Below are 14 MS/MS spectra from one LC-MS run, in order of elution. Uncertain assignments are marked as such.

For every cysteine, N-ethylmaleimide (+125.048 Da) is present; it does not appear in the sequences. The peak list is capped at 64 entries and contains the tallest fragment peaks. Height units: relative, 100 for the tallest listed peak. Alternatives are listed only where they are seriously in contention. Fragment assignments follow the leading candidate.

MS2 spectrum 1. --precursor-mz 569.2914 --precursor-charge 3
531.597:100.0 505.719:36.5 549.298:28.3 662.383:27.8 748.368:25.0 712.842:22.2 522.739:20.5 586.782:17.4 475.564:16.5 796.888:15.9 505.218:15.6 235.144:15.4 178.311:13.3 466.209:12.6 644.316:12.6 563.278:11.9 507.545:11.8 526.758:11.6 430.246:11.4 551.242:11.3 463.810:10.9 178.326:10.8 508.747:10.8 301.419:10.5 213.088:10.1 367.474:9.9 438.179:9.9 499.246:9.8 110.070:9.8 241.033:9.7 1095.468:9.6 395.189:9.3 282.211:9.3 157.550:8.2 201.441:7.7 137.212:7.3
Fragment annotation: 549.298 [y5]; 662.383 [y6 +I]; 644.316 [y13^2]; 712.842 [y14^2 +H]; 475.564 [y14^3]; 748.368 [y15^2 +A]; 499.246 [y15^3]; 796.888 [y16^2 +P]; 531.597 [y16^3]; 522.739 [b11^2]; 563.278 [p-H2O^3]; 110.070 [imm(H)]
Sequence: IPAHEGASGSHISSTVR, 90%
Precursor mass error: -1.2 ppm | Intensity explained: 51%

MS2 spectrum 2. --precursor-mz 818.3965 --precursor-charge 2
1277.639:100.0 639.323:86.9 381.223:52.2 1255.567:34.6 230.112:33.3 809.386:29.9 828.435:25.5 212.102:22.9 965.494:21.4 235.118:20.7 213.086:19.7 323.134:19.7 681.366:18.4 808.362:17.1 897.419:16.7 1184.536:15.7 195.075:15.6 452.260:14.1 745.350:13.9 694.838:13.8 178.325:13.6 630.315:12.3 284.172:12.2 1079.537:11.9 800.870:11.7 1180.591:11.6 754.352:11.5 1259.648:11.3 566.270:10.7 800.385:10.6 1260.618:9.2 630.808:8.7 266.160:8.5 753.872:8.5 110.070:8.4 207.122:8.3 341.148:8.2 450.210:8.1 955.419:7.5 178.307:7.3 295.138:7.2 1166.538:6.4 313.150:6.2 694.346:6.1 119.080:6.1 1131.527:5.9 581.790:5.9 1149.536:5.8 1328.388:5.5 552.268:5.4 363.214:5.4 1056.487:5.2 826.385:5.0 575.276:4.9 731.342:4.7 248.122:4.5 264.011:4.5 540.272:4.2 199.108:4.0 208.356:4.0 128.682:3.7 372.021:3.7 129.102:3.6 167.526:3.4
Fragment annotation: 284.172 [y2 +HK]; 381.223 [y3 +P]; 452.260 [y4 +A]; 681.366 [y6 +TQ]; 828.435 [y7 +F]; 965.494 [y8 +H]; 1079.537 [y9 +N]; 540.272 [y9^2]; 1180.591 [y10 +T]; 1277.639 [y11 +P]; 639.323 [y11^2]; 753.872 [y13^2 +TQ]; 808.362 [b7]; 955.419 [b8 +F]; 1056.487 [b9 +T]; 1184.536 [b10 +Q]; 1255.567 [b11 +A]; 745.350 [b13^2 +PH]; 129.102 [y1-H2O]; 266.160 [y2-H2O]; 363.214 [y3-H2O]; 581.790 [y10-H2O^2]; 1260.618 [y11-NH3]; 630.315 [y11-H2O^2]; 630.808 [y11-NH3^2]; 694.346 [y12-H2O^2]; 694.838 [y12-NH3^2]; 213.086 [b2-H2O]; 341.148 [b3-H2O]; 1166.538 [b10-H2O]; 809.386 [p-H2O^2]; 199.108 [int PT]; 207.122 [int PH-CO]; 212.102 [int TQ-H2O]; 230.112 [int TQ]; 235.118 [int PH]; 295.138 [int PTN-H2O]; 313.150 [int PTN]; 450.210 [int PTNH]; 110.070 [imm(H)]
Sequence: (+42.01)-STQPTNHFTQAPHK, 99%
Precursor mass error: -1.0 ppm | Intensity explained: 79%

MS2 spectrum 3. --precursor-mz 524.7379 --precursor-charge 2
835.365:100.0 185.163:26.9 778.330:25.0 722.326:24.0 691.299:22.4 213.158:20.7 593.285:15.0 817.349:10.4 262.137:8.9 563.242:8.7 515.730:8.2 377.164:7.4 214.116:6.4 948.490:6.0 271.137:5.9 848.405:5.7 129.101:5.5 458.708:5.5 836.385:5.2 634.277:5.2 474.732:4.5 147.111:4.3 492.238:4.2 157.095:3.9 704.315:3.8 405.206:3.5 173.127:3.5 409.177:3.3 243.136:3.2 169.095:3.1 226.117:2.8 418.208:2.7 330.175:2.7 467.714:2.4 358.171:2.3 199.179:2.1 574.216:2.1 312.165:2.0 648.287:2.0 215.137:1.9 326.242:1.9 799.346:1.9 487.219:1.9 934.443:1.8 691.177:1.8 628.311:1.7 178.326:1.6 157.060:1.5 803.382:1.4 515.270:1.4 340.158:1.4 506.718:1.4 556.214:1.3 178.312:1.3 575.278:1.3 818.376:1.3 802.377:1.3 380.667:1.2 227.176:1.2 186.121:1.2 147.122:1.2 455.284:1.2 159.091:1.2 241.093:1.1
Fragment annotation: 147.111 [y1 +K]; 262.137 [y2 +D]; 377.164 [y3 +D]; 563.242 [y4 +W]; 634.277 [y5 +A]; 691.299 [y6 +G]; 778.330 [y7 +S]; 467.714 [y9^2 +VG]; 214.116 [b3 +GGV]; 271.137 [b4 +G]; 358.171 [b5 +S]; 129.101 [y1-H2O]; 380.667 [y7-H2O^2]; 817.349 [y8-H2O]; 409.177 [y8-H2O^2]; 458.708 [y9-H2O^2]; 487.219 [y10-H2O^2]; 340.158 [b5-H2O]; 186.121 [a3]; 330.175 [a5]; 515.730 [p-H2O^2]; 157.095 [int GV]; 159.091 [imm(W)]
Sequence: GGVGSGAWDDK, 99%
Precursor mass error: -0.8 ppm | Intensity explained: 35%

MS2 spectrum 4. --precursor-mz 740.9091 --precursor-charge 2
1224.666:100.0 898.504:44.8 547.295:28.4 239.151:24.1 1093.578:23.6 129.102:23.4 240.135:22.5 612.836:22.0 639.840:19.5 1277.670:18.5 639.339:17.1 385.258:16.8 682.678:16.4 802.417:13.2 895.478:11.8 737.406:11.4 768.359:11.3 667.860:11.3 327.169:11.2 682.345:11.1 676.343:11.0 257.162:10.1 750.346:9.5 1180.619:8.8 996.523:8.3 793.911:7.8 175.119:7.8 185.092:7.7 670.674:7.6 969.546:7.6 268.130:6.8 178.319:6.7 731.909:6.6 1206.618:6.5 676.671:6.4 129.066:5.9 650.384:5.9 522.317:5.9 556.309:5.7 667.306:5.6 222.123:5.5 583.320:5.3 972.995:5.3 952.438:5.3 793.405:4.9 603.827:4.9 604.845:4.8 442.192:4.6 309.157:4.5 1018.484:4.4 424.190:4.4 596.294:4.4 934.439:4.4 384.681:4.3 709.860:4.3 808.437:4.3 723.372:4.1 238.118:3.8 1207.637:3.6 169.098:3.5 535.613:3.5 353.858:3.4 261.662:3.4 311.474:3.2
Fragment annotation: 898.504 [y9]; 969.546 [y10 +A]; 1224.666 [y13 +PGT]; 612.836 [y13^2]; 257.162 [b2 +KQ]; 583.320 [b6]; 667.860 [b14^2]; 129.102 [y1-H2O]; 1207.637 [y13-NH3]; 603.827 [y13-H2O^2]; 239.151 [b2-H2O]; 240.135 [b2-NH3]; 731.909 [p-H2O^2]; 169.098 [int AP]; 327.169 [int PGTA]
Sequence: KQPGTAPPVNLSSGK, 90%
Precursor mass error: -0.6 ppm | Intensity explained: 42%

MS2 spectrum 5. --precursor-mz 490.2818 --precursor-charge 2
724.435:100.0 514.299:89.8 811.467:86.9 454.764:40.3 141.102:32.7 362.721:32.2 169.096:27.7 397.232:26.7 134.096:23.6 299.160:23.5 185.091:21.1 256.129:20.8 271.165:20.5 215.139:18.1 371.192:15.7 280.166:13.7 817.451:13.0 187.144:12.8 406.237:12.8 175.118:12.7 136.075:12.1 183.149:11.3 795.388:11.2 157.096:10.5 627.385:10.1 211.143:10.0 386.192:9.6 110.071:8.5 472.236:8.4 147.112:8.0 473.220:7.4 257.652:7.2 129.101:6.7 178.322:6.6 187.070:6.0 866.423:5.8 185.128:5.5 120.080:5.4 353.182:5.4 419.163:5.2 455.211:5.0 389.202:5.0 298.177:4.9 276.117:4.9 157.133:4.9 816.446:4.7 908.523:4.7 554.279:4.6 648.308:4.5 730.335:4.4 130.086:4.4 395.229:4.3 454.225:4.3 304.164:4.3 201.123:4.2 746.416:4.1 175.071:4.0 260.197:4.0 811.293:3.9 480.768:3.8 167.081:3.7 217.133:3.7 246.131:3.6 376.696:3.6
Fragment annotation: 175.118 [y1 +R]; 304.164 [y2 +E]; 514.299 [y4 +PI]; 257.652 [y4^2]; 627.385 [y5 +I]; 724.435 [y6 +P]; 362.721 [y6^2]; 811.467 [y7 +S]; 406.237 [y7^2]; 908.523 [y8 +P]; 454.764 [y8^2]; 169.096 [b2 +AP]; 256.129 [b3 +S]; 353.182 [b4 +P]; 397.232 [y7-H2O^2]; 141.102 [a2]; 157.096 [int PS-CO]; 167.081 [int PS-H2O]; 183.149 [int PI-CO]; 185.091 [int PS]; 211.143 [int PI]; 280.166 [int SPI-H2O]; 298.177 [int SPI]; 395.229 [int PSPI]
Sequence: APSPIPIER, 99%
Precursor mass error: -0.8 ppm | Intensity explained: 65% | Species: Rhodotorula toruloides

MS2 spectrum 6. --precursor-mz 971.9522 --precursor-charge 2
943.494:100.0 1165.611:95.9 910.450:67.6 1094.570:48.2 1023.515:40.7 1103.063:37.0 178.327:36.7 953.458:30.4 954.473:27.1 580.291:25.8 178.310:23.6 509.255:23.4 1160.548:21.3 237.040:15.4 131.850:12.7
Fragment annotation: 509.255 [y5]; 580.291 [y6 +A]; 910.450 [y10]; 1023.515 [y11 +L]; 1094.570 [y12 +A]; 1165.611 [y13 +A]
Sequence: DTFDGNQAALSTAAASSTSK, 90%
Precursor mass error: -0.9 ppm | Intensity explained: 50% | Species: Rhodotorula toruloides

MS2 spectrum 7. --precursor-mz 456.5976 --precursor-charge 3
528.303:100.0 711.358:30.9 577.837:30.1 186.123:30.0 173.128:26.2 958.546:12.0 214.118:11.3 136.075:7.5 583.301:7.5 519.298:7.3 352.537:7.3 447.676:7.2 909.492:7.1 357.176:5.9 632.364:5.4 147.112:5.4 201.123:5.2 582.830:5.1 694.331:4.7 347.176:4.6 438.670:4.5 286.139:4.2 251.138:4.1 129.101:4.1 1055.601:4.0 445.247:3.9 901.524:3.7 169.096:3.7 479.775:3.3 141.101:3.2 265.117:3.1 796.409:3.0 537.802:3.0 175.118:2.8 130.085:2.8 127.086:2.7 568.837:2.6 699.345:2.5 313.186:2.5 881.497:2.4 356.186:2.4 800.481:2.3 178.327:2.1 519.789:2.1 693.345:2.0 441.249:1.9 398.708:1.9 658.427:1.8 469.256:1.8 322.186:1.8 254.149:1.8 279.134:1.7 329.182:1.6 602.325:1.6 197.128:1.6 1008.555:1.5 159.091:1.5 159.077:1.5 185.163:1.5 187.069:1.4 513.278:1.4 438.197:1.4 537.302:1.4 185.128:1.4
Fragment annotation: 147.112 [y1 +K]; 800.481 [y6]; 901.524 [y7 +T]; 958.546 [y8 +G]; 479.775 [y8^2]; 1055.601 [y9 +P]; 528.303 [y9^2]; 352.537 [y9^3]; 577.837 [y10^2 +V]; 214.118 [b2 +NV]; 313.186 [b3 +V]; 129.101 [y1-H2O]; 130.085 [y1-NH3]; 519.298 [y9-H2O^2]; 519.789 [y9-NH3^2]; 568.837 [y10-H2O^2]; 186.123 [a2]; 159.077 [int GT]; 197.128 [int VP]; 254.149 [int VPG]; 357.176 [int PGTT]; 513.278 [int PGTTR]; 159.091 [imm(W)]
Sequence: NVVPGTTRPWLK, 99%
Precursor mass error: -0.8 ppm | Intensity explained: 57%

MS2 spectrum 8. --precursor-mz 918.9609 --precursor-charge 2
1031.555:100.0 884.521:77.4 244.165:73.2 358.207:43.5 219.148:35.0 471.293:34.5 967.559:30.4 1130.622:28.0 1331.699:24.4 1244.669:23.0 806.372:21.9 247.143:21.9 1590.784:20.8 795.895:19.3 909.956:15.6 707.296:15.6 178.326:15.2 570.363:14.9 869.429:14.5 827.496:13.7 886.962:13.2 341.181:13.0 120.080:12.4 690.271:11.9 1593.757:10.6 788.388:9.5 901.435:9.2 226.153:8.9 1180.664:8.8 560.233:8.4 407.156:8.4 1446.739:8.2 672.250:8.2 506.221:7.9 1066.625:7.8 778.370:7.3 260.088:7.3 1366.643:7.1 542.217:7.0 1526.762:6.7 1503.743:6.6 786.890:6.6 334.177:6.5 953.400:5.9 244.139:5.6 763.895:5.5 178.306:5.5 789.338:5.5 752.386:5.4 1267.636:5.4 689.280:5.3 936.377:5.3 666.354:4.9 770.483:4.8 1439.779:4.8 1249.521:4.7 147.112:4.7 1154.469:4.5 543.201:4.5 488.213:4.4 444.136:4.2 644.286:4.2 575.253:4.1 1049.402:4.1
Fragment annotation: 147.112 [y1 +K]; 244.165 [y2 +P]; 358.207 [y3 +N]; 471.293 [y4 +L]; 570.363 [y5 +V]; 770.483 [y7 +SL]; 827.496 [y8 +G]; 884.521 [y9 +G]; 1031.555 [y10 +M(+15.99)]; 1130.622 [y11 +V]; 1244.669 [y12 +N]; 1331.699 [y13 +S]; 666.354 [y13^2]; 1446.739 [y14 +D]; 1503.743 [y15 +G]; 752.386 [y15^2]; 1590.784 [y16 +S]; 795.895 [y16^2]; 869.429 [y17^2 +F]; 247.143 [b2 +VF]; 334.177 [b3 +S]; 506.221 [b5 +GD]; 707.296 [b7 +SN]; 806.372 [b8 +V]; 953.400 [b9 +M(+15.99)]; 1154.469 [b12 +GGS]; 1366.643 [b14 +LV]; 1593.757 [b16 +LN]; 226.153 [y2-H2O]; 341.181 [y3-NH3]; 967.559 [y10-CH4SO]; 1066.625 [y11-CH4SO]; 1180.664 [y12-CH4SO]; 763.895 [y16-CH4SO^2]; 786.890 [y16-H2O^2]; 488.213 [b5-H2O]; 575.253 [b6-H2O]; 689.280 [b7-H2O]; 690.271 [b7-NH3]; 789.338 [b8-NH3]; 936.377 [b9-NH3]; 219.148 [a2]; 778.370 [a8]; 886.962 [p-CH4SO^2]; 909.956 [p-H2O^2]; 260.088 [int SGD]; 407.156 [int FSGD]; 120.080 [imm(F)]
Sequence: VFSGDSNVM(+15.99)GGSLVLNPK, 99%
Precursor mass error: -0.8 ppm | Intensity explained: 89%

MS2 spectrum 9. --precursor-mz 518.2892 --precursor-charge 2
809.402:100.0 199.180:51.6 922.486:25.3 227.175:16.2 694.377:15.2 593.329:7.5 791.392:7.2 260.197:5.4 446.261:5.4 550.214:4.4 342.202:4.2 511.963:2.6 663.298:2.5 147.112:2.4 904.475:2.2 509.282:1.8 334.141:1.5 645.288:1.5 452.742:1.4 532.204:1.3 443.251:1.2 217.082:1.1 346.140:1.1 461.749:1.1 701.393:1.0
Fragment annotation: 147.112 [y1 +K]; 260.197 [y2 +I]; 446.261 [y4 +GE]; 593.329 [y5 +F]; 694.377 [y6 +T]; 809.402 [y7 +D]; 922.486 [y8 +L]; 461.749 [y8^2]; 227.175 [b2 +LL]; 342.202 [b3 +D]; 443.251 [b4 +T]; 791.392 [y7-H2O]; 904.475 [y8-H2O]; 452.742 [y8-H2O^2]; 199.180 [a2]; 509.282 [p-H2O^2]; 217.082 [int DT]; 334.141 [int FGE]
Sequence: LLDTFGEIK, 99%
Precursor mass error: -0.9 ppm | Intensity explained: 95%

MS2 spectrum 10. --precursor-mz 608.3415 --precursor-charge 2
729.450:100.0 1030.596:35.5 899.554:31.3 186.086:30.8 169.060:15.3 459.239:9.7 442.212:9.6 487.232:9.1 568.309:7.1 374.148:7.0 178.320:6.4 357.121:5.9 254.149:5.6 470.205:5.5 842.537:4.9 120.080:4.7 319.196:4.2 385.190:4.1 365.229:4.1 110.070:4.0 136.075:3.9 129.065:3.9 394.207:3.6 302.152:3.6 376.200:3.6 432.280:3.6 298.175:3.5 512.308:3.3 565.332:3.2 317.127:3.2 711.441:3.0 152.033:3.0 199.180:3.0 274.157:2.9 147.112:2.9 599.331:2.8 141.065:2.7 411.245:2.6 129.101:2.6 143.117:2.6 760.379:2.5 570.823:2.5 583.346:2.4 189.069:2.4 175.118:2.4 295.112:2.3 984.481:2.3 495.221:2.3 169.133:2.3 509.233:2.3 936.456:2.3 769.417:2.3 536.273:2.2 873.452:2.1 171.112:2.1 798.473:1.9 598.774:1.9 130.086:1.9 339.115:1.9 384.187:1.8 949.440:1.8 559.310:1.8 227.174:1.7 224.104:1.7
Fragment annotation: 147.112 [y1 +K]; 319.196 [y3 +TA]; 432.280 [y4 +L]; 729.450 [y7 +PTV]; 365.229 [y7^2]; 842.537 [y8 +I]; 899.554 [y9 +G]; 1030.596 [y10 +M]; 186.086 [b2 +GQ]; 317.127 [b3 +M]; 374.148 [b4 +G]; 487.232 [b5 +I]; 129.101 [y1-H2O]; 130.086 [y1-NH3]; 711.441 [y7-H2O]; 570.823 [y11-H2O^2]; 169.060 [b2-NH3]; 357.121 [b4-NH3]; 470.205 [b5-NH3]; 459.239 [a5]; 599.331 [p-H2O^2]; 143.117 [int GI-CO]; 171.112 [int GI]; 189.069 [int MG]; 298.175 [int PTV]; 302.152 [int MGI]; 512.308 [int PTVLT]; 583.346 [int PTVLTA]
Sequence: GQMGIPTVLTAK, 99%
Precursor mass error: -0.7 ppm | Intensity explained: 73%

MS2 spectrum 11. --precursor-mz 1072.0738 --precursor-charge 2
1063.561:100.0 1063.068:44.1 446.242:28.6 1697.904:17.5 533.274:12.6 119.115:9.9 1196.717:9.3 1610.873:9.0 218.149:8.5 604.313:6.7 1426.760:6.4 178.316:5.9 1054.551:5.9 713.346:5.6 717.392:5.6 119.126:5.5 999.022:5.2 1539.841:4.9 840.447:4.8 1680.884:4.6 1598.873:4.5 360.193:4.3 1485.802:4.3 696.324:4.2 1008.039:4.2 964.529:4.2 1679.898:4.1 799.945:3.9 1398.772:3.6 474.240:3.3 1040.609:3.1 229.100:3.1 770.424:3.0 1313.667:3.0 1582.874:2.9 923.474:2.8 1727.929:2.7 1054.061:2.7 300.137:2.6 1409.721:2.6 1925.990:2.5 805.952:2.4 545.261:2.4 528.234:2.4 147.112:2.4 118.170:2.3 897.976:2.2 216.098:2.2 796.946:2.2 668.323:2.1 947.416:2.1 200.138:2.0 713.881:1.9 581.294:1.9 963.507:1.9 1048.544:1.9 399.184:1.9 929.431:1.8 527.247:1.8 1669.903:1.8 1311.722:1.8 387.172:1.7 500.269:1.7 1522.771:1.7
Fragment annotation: 147.112 [y1 +K]; 218.149 [y2 +A]; 446.242 [y4 +PM]; 533.274 [y5 +S]; 604.313 [y6 +A]; 717.392 [y7 +L]; 1040.609 [y10 +PII]; 1196.717 [y11 +R]; 1311.722 [y12 +D]; 1398.772 [y13 +S]; 1485.802 [y14 +S]; 1598.873 [y15 +L]; 799.945 [y15^2]; 1727.929 [y16 +E]; 964.529 [y18^2 +SL]; 1008.039 [y19^2 +S]; 216.098 [b2 +QS]; 545.261 [b5 +SLE]; 947.416 [b9]; 1313.667 [b12 +RPI]; 1426.760 [b13 +I]; 713.881 [b13^2]; 1539.841 [b14 +L]; 770.424 [b14^2]; 1610.873 [b15 +A]; 805.952 [b15^2]; 1697.904 [b16 +S]; 897.976 [b17^2 +P]; 1925.990 [b18 +M]; 963.507 [b18^2]; 999.022 [b19^2 +A]; 200.138 [y2-H2O]; 399.184 [b4-NH3]; 527.247 [b5-H2O]; 528.234 [b5-NH3]; 929.431 [b9-H2O]; 1409.721 [b13-NH3]; 796.946 [b15-H2O^2]; 1679.898 [b16-H2O]; 1680.884 [b16-NH3]; 840.447 [b16-H2O^2]; 1582.874 [a15]; 1669.903 [a16]; 1063.068 [p-H2O^2]; 1063.561 [p-NH3^2]; 229.100 [int PM]; 300.137 [int PMA]; 387.172 [int ASPM]
Sequence: QSSLELSSDRPIILASPMAK, 99%
Precursor mass error: -1.1 ppm | Intensity explained: 85%

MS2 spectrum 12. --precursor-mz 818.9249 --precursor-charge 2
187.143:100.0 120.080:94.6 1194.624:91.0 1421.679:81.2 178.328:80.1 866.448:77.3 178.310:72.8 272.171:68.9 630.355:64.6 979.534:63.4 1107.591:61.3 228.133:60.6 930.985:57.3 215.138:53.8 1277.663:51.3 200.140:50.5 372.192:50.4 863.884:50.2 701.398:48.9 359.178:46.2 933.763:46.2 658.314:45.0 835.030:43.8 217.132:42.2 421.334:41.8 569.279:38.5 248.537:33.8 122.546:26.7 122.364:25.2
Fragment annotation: 272.171 [y2 +PR]; 866.448 [y7]; 979.534 [y8 +L]; 1107.591 [y10 +GA]; 1194.624 [y11 +S]; 372.192 [b3 +(-17.03)-QLF]; 658.314 [b7]; 120.080 [imm(F)]
Sequence: (-17.03)-QLFASGALQTEVHPR, 90%
Precursor mass error: -1.0 ppm | Intensity explained: 33%

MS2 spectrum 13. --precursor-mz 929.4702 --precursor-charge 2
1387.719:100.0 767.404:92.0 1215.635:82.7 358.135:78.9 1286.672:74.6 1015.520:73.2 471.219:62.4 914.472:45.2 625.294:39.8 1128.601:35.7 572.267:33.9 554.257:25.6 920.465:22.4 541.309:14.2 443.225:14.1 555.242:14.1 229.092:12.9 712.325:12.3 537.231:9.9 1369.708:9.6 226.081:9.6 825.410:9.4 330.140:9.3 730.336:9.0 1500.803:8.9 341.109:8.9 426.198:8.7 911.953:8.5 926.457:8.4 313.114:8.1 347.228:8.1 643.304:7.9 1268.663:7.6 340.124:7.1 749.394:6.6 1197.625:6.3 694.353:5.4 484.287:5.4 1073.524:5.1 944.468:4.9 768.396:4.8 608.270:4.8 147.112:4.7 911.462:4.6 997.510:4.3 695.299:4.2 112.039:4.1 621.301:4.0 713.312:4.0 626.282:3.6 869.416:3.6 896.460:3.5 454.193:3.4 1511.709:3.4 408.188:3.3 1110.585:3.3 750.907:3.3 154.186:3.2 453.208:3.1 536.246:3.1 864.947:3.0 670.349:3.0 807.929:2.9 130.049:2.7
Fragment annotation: 147.112 [y1 +K]; 347.228 [y3 +SI]; 484.287 [y4 +H]; 541.309 [y5 +G]; 670.349 [y6 +E]; 767.404 [y7 +P]; 914.472 [y8 +F]; 1015.520 [y9 +T]; 1128.601 [y10 +L]; 1215.635 [y11 +S]; 1286.672 [y12 +A]; 1387.719 [y13 +T]; 1500.803 [y14 +L]; 750.907 [y14^2]; 807.929 [y15^2 +N]; 864.947 [y16^2 +N]; 130.049 [b1 +(+42.01)-S]; 358.135 [b3 +NN]; 471.219 [b4 +L]; 572.267 [b5 +T]; 643.304 [b6 +A]; 730.336 [b7 +S]; 944.468 [b9 +LT]; 1511.709 [b14]; 749.394 [y7-H2O]; 896.460 [y8-H2O]; 997.510 [y9-H2O]; 1110.585 [y10-H2O]; 1197.625 [y11-H2O]; 1268.663 [y12-H2O]; 1369.708 [y13-H2O]; 226.081 [b2-H2O]; 340.124 [b3-H2O]; 341.109 [b3-NH3]; 453.208 [b4-H2O]; 454.193 [b4-NH3]; 554.257 [b5-H2O]; 555.242 [b5-NH3]; 625.294 [b6-H2O]; 626.282 [b6-NH3]; 712.325 [b7-H2O]; 713.312 [b7-NH3]; 825.410 [b8-H2O]; 926.457 [b9-H2O]; 1073.524 [b10-H2O]; 330.140 [a3]; 443.225 [a4]; 920.465 [p-H2O^2]; 229.092 [int NN]; 621.301 [int PEGHSI]
Sequence: (+42.01)-SNNLTASLTFPEGHSIK, 50%; (+42.01)-SNNLTASLTFPEGHSLK, 50%
Leucine and isoleucine cannot be told apart here.

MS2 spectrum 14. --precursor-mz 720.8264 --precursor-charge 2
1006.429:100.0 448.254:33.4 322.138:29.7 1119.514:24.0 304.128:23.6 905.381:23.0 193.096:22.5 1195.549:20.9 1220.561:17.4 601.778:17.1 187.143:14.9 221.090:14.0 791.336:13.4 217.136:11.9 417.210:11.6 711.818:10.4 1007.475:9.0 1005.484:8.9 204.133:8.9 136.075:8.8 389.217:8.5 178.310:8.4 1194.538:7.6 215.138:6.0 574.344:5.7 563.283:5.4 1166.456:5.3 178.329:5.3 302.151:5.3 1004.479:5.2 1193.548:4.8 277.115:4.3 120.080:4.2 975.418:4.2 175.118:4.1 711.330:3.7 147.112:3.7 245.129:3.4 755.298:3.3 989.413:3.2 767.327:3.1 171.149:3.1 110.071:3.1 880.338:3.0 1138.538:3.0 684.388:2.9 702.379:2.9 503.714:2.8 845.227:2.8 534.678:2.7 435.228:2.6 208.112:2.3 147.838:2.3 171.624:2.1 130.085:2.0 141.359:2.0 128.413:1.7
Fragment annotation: 147.112 [y1 +K]; 204.133 [y2 +G]; 448.254 [y4 +PF]; 563.283 [y5 +D]; 791.336 [y6 +C]; 905.381 [y7 +N]; 1006.429 [y8 +T]; 503.714 [y8^2]; 1119.514 [y9 +I]; 1220.561 [y10 +T]; 221.090 [b2 +GY]; 322.138 [b3 +T]; 435.228 [b4 +I]; 130.085 [y1-NH3]; 989.413 [y8-NH3]; 601.778 [y10-H2O^2]; 304.128 [b3-H2O]; 417.210 [b4-H2O]; 193.096 [a2]; 711.818 [p-H2O^2]; 187.143 [int TI-CO]; 215.138 [int TI]; 245.129 [int PF]; 302.151 [int PFG]; 120.080 [imm(F)]; 136.075 [imm(Y)]
Sequence: GYTITNCDPFGK, 99%
Precursor mass error: -0.6 ppm | Intensity explained: 72%

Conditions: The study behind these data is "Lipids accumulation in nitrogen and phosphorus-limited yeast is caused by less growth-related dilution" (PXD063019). The study covers Yarrowia lipolytica and Rhodotorula toruloides. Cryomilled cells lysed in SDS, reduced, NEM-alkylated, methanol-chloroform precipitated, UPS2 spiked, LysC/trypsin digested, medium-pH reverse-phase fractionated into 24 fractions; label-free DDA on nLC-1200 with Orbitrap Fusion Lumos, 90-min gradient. Experimental condition: strain: IFO0880; material: cells; method: label-free data-dependent acquisition, Orbitrap Fusion Lumos. enzyme=trypsin. Fragmentation mode: HCD.